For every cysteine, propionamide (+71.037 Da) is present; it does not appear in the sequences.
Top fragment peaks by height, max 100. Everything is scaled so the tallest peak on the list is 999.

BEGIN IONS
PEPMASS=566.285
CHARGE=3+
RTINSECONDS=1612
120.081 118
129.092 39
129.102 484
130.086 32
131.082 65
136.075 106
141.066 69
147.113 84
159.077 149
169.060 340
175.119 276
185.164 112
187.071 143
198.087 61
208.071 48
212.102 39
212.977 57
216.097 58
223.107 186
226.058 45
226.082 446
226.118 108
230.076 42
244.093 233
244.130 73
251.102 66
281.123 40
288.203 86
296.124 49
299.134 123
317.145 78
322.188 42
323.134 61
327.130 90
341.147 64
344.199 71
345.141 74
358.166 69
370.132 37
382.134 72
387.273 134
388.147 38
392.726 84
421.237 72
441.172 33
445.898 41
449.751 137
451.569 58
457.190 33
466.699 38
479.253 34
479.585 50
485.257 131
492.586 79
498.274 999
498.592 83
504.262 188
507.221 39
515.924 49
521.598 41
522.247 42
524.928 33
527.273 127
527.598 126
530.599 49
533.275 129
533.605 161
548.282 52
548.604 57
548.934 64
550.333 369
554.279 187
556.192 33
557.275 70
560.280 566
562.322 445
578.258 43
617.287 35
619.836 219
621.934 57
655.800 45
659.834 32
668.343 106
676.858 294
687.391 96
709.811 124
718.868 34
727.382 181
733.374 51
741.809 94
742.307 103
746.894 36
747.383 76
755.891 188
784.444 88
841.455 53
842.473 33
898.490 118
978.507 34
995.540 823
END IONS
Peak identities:
imm. Y 136.075
a2 159.077
b2-H2O 169.060
y1 175.119
b2 187.071
internal-PGG 212.102
a3 216.097
b3-H2O 226.082
internal-ND 230.076
b3 244.093
internal-DK 244.130
y2 288.203
a4 317.145
b4-H2O 327.130
y5^2 344.199
b4 345.141
y3 387.273
internal-GTND 388.147
y6^2 392.726
y7^2 421.237
b5-H2O 441.172
y8^2 449.751
y13^3 485.257
y9^2 498.274
y14^3 504.262
y15^3 533.275
y15^3 M+1 533.605
y4 550.333
b6-H2O 556.192
precursor-H2O^3 560.280
y10^2 562.322
y11^2 619.836
y12-NH3^2 668.343
y12^2 676.858
y5 687.391
y13-NH3^2 718.868
y13^2 727.382
y14-H2O^2 746.894
y14-NH3^2 747.383
y14^2 755.891
y6 784.444
y8 898.490
y9-NH3 978.507
y9 995.540
ID: [Formyl]-ASGTNDKPGGPHYVLR, 85% or none of these, 15%
Mods: formylation on the N-terminus; Molecular formula: C73H113N23O24; Share of listed intensity explained: 66%; Bonds covered: 15 of 15; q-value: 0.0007; From protein: Delta-1-pyrroline-5-carboxylate dehydrogenase, mitochondrial (ALDH4A1, A7YWE4); Species: Bos taurus

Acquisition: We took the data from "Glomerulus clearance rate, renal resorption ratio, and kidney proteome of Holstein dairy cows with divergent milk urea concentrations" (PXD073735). Biological source: Bos taurus. Conditions of this sample: strain: German Holstein; material: kidney cortex and medulla; medium: total mixed ration, 15% crude protein. Enzyme: trypsin. Acquisition instrument: Q Exactive HF.